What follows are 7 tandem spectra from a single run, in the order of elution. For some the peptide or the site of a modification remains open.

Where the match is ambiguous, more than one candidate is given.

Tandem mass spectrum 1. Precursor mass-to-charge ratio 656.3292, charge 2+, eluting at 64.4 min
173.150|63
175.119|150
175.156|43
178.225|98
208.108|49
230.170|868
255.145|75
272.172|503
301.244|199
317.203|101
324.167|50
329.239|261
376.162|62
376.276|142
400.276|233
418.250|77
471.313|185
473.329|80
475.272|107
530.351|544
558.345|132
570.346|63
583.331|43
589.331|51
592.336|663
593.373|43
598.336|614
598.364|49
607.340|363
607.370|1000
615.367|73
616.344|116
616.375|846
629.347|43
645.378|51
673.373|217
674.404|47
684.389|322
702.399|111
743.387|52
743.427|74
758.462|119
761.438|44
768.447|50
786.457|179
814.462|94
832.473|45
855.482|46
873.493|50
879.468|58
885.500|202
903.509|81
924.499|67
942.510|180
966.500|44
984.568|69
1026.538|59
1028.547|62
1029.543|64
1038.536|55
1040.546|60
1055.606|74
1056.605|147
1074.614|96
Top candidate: (+229.16)-STGPTLSS(+79.97)PR (98%)
Calculated monoisotopic mass: 1310.6434 Da
Precursor neutral mass: 1310.644 Da
Peak identities:
175.119: y1
230.170: whole tag
255.145: y2-NH3
272.172: y2
317.203: b1
418.250: b2
475.272: b3
607.340: p-H3PO4^2
645.378: a5
673.373: b5
758.462: a6
768.447: b6-H2O
786.457: b6
855.482: b7-H2O
873.493: b7
942.510: b8-H3PO4

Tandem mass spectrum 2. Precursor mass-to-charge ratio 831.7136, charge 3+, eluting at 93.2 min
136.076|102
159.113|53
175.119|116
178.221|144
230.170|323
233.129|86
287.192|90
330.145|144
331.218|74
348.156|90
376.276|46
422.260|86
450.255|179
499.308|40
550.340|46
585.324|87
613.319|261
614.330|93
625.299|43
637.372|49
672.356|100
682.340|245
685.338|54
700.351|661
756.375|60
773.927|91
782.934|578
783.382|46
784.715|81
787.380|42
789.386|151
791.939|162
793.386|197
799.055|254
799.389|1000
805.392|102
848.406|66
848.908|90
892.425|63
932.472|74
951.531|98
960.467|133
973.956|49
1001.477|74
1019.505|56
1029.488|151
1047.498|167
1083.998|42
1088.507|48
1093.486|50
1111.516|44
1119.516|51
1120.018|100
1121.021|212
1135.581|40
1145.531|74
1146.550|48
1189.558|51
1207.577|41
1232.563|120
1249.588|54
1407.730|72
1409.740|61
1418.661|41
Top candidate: (+229.16)-GYYSPYSVSGSGSTAGS(+79.97)RTGSR (20%); (+229.16)-GYYSPYSVSGSGSTAGSRTGS(+79.97)R (15%); (+229.16)-GYYSPYSVSGSGSTAGSRT(+79.97)GSR (15%); (+229.16)-GYYSPYSVSGSGS(+79.97)TAGSRTGSR (10%)
Too few site-determining ions to place the modification firmly.
Precursor neutral mass: 2492.119 Da
Peak identities, assuming the first:
136.076: immonium Y
175.119: y1
230.170: whole tag
287.192: b1
330.145: YSP-H2O internal
348.156: YSP internal
422.260: a2
450.255: b2
585.324: a3
613.319: b3
625.299: y14-H3PO4^2
672.356: a4
682.340: b4-H2O
700.351: b4
799.055: p-H3PO4^3
848.406: y18-H3PO4^2
848.908: y18-H3PO4^2 iso1
932.472: a6
960.467: b6
1019.505: a7
1029.488: b7-H2O
1047.498: b7
1249.588: y14-H3PO4

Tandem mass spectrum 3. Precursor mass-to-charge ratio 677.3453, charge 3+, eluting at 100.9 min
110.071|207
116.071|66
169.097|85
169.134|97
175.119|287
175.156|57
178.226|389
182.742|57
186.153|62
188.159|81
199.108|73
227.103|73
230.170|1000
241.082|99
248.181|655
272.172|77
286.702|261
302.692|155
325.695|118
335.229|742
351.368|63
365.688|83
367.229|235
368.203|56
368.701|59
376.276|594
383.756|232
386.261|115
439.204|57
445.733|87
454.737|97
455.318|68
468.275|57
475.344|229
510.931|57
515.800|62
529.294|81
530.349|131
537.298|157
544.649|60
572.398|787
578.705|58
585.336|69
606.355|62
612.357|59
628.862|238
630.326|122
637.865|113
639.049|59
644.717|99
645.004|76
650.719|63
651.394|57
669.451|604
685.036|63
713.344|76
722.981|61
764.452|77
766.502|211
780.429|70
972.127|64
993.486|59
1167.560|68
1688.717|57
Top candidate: (+229.16)-HTS(+79.97)LEEEEPPPVK(+229.16) (95%)
Calculated monoisotopic mass: 2029.0175 Da
Precursor neutral mass: 2029.014 Da
Peak identities:
110.071: immonium H
199.108: EP-CO internal
227.103: EP internal
230.170: whole tag
286.702: y3^2
325.695: b4-H3PO4^2
335.229: y4^2
367.229: b1
376.276: y1
383.756: y5^2
439.204: b5^2
454.737: b6-H3PO4^2
468.275: b2
475.344: y2
537.298: b3-H3PO4
572.398: y3
669.451: y4
766.502: y5

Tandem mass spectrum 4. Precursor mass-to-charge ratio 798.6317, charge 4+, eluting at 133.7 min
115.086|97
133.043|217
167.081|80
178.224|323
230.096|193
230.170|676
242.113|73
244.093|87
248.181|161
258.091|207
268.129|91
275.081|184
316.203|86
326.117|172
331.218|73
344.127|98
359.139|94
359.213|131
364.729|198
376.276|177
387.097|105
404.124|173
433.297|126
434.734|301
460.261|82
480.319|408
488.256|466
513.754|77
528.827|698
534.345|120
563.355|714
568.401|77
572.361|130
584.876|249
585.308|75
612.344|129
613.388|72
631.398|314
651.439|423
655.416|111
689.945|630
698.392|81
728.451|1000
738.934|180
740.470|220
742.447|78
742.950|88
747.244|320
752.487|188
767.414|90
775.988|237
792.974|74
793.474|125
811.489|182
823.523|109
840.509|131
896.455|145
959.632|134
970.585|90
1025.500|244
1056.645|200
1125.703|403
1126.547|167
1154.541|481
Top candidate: (+229.16)-EEPLS(+79.97)EEEPC(+57.02)TSTAVPS(+79.97)PEK(+229.16)K(+229.16) (99%)
Calculated monoisotopic mass: 3190.5002 Da
Precursor neutral mass: 3190.498 Da
Peak identities:
133.043: immonium C(cam)
230.170: whole tag
331.218: a1
359.139: PC(+57.02)T internal
359.213: b1
376.276: y1
460.261: a2
480.319: y4^2
488.256: b2
563.355: y6-H3PO4^2
585.308: b3
612.344: y6^2
698.392: b4
742.447: y10-H3PO4^2
742.950: y10-H3PO4^2 iso1
767.414: b5-H3PO4
792.974: y11-H3PO4^2
793.474: y11-H3PO4^2 iso1
896.455: b6-H3PO4
959.632: y4
1025.500: b7-H3PO4
1125.703: y6-H3PO4
1154.541: b8-H3PO4

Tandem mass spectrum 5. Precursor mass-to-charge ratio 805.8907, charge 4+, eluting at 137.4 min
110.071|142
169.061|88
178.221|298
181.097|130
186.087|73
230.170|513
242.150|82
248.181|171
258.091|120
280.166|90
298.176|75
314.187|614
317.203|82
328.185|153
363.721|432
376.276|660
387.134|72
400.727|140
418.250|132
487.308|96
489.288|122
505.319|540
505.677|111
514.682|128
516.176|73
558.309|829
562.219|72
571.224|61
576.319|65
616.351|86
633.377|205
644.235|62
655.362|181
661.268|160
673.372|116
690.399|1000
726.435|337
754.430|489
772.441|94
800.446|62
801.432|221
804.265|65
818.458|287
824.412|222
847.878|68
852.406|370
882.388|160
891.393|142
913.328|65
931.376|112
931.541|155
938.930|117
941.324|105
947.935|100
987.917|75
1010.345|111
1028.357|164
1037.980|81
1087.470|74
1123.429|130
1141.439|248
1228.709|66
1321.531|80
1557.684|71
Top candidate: (+229.16)-STAS(+79.97)PVPC(+57.02)EEQC(+57.02)HSLPTVLQGQEK(+229.16) (99%)
Calculated monoisotopic mass: 3219.5347 Da
Precursor neutral mass: 3219.534 Da
Peak identities:
110.071: immonium H
186.087: QG internal
230.170: whole tag
242.150: LQ internal
258.091: PC(+57.02) internal
280.166: SLP-H2O internal
298.176: SLP internal
317.203: b1
376.276: y1
387.134: PC(+57.02)E internal
400.727: y5-H2O^2
418.250: b2
487.308: y2-H2O
489.288: b3
505.319: y2
516.176: PC(+57.02)EE internal
558.309: b4-H3PO4
616.351: y3-NH3
633.377: y3
644.235: PC(+57.02)EEQ internal
655.362: b5-H3PO4
673.372: y4-NH3
690.399: y4
754.430: b6-H3PO4
800.446: y5-H2O
801.432: y5-NH3
804.265: PC(+57.02)EEQC(+57.02) internal
818.458: y5
824.412: a6
847.878: b13-H3PO4^2
852.406: b6
891.393: b14-H3PO4^2
931.376: b14-H2O^2
931.541: y6
947.935: b15-H3PO4^2
987.917: b15-H2O^2
1087.470: b17-NH3^2
1228.709: y9
1557.684: b12-H3PO4

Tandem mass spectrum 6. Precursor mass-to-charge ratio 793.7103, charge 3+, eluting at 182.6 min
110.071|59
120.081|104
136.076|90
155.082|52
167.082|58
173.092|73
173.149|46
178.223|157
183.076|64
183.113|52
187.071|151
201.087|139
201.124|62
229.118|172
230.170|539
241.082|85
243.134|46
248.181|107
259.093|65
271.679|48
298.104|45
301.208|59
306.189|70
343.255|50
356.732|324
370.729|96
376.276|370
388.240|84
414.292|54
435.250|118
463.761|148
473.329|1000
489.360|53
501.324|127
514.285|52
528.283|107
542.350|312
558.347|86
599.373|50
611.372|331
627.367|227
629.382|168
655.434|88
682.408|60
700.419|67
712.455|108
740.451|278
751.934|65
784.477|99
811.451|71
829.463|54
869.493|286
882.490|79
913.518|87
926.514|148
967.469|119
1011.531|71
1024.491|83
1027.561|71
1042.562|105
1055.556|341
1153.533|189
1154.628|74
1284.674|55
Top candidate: (+229.16)-ASLGS(+79.97)LEGEVEAEASS(+79.97)PK(+229.16) (98%)
Calculated monoisotopic mass: 2378.1061 Da
Precursor neutral mass: 2378.109 Da
Peak identities:
173.092: EA-CO internal
183.076: EA-H2O internal
183.113: SL-H2O internal
187.071: EG internal
201.087: EA internal
201.124: SL internal
229.118: EV internal
230.170: whole tag
243.134: LE internal
271.679: y3-H3PO4^2
301.208: b1
376.276: y1
388.240: b2
473.329: y2
501.324: b3
542.350: y3-H3PO4
558.347: b4
627.367: b5-H3PO4
629.382: y4-H3PO4
700.419: y5-H3PO4
740.451: b6-H3PO4
829.463: y6-H3PO4
869.493: b7-H3PO4
926.514: b8-H3PO4
967.469: b7
1024.491: b8
1055.556: b9-H3PO4
1153.533: b9
1154.628: b10-H3PO4

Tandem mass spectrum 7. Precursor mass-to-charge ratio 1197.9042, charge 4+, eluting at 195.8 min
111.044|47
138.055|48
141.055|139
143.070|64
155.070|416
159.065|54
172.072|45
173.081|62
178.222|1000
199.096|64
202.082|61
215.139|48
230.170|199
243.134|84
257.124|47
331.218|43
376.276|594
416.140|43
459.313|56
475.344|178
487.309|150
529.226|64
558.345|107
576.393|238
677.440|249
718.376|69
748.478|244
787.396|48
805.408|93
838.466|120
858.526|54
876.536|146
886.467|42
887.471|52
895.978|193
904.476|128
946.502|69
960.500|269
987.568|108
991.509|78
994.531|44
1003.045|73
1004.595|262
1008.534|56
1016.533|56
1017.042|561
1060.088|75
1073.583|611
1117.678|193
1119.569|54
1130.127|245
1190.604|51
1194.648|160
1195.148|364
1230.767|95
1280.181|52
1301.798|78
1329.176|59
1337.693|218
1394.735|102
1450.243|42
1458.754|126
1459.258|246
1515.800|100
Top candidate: (+229.16)-TGVAC(+57.02)SVSQAQK(+229.16)DELILEGNDIELVSNSAALIQQATTVK(+229.16) (99%)
Calculated monoisotopic mass: 4787.5835 Da
Precursor neutral mass: 4787.588 Da
Peak identities:
172.072: GN internal
202.082: SN internal
215.139: EL-CO internal
230.170: whole tag
243.134: EL internal
257.124: QQ internal
331.218: b1
376.276: y1
416.140: EGND internal
459.313: a3
475.344: y2
487.309: b3
558.345: b4
576.393: y3
677.440: y4
718.376: b5
748.478: y5
787.396: b6-H2O
805.408: b6
838.466: b12^2
858.526: y6-H2O
876.536: y6
886.467: b7-H2O
887.471: b13-NH3^2
895.978: b13^2
904.476: b7
960.500: b14^2
987.568: y7-NH3
991.509: b8
1004.595: y7
1008.534: b15-NH3^2
1017.042: b15^2
1073.583: b16^2
1117.678: y8
1119.569: b9
1130.127: b17^2
1190.604: b10
1194.648: b18^2
1195.148: b18^2 iso1
1230.767: y9
1280.181: b20^2
1301.798: y10
1329.176: b21-NH3^2
1337.693: b21^2
1450.243: b23-NH3^2
1458.754: b23^2
1459.258: b23^2 iso1

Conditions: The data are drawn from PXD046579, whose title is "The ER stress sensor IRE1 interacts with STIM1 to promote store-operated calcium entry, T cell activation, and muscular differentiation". Species: Mus musculus. Phosphoproteomic comparison of IRE1 knockout mouse embryonic fibroblasts with knockout cells re-expressing HA-tagged IRE1, grown in 25 mM glucose medium. Biological replicates of both genotypes were TMT-labelled, pooled and analysed in a single multiplexed run after phosphopeptide enrichment. Peptides were produced with trypsin as the protease. Fragmentation was carried out by HCD, with Orbitrap Fusion Lumos as the instrument.